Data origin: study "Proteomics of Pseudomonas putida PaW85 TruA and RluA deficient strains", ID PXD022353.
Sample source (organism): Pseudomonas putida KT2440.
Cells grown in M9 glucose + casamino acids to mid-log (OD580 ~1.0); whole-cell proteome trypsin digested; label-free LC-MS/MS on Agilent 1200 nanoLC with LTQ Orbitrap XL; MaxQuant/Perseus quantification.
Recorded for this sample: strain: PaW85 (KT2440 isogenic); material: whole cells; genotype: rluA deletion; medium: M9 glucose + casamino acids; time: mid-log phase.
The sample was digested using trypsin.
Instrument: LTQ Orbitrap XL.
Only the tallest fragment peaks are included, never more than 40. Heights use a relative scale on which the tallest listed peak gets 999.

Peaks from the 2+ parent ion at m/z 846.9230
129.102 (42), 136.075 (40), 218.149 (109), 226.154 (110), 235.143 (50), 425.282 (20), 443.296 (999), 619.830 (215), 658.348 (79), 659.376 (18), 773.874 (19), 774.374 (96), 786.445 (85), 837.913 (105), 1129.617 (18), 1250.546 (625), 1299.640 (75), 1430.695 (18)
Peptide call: VYDGENLKDTDPKAK
Reliability: 99%
Modifications: none | Elemental formula: C73H117N19O27 | Calculated monoisotopic mass: 1691.8366 Da | Precursor error: -3.1 ppm | Intensity explained: 82% | Species: Pseudomonas putida | Order taken from the database: V1-Y2, G4-E5, N6-D9, T10-D11, P12-K13
Marked peaks:
* 129.102 = y1-H2O
* 136.075 = Imm-Y
* 218.149 = y2
* 226.154 = internal PK
* 235.143 = a2
* 443.296 = y4
* 658.348 = y12(2+)
* 659.376 = y6
* 773.874 = b14(2+)
* 837.913 = precursor-H2O(2+)
* 1129.617 = y10
* 1250.546 = b11
* 1430.695 = y13